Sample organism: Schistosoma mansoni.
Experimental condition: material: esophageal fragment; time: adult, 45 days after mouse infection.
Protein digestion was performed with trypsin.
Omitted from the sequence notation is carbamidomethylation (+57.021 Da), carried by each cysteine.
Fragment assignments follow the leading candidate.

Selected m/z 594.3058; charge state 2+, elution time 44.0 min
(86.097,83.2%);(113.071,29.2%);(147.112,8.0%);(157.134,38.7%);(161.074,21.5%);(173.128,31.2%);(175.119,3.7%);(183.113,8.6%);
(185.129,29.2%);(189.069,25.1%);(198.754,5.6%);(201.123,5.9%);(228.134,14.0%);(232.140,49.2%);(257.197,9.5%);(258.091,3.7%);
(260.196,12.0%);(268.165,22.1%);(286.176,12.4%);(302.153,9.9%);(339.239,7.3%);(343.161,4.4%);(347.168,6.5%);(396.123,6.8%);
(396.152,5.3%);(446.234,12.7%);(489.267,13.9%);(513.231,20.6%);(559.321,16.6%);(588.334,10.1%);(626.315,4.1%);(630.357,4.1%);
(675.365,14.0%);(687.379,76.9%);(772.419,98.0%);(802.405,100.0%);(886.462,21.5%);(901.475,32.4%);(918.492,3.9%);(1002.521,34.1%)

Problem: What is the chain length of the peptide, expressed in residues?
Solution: 11 residues.

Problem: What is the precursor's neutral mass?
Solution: Multiplying (m/z − 1.00728) by 2 gives a neutral mass of 1186.597 Da.

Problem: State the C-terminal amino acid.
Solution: Lysine, symbol K.

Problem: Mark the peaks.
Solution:
86.097 → imm L/I
147.112 → y1
161.074 → a2
189.069 → b2
260.196 → y2
302.153 → b3
343.161 → internal NDL
489.267 → y4
513.231 → internal PSVND
588.334 → y5
626.315 → internal PSVNDL
675.365 → y6
772.419 → y7
886.462 → y8

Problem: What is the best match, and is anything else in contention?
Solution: {"GMLNPSVNDLK": "firm"}
Probably co-isolated: ALTVDGAIVDGR (2+, m/z 593.82): y1 175.119, b2 185.129, y2 232.140, b3 286.176, y3 347.168, y4 446.234, y5 559.321, y6 630.357, y7 687.379, y8 802.405, y9 901.475, y10 1002.521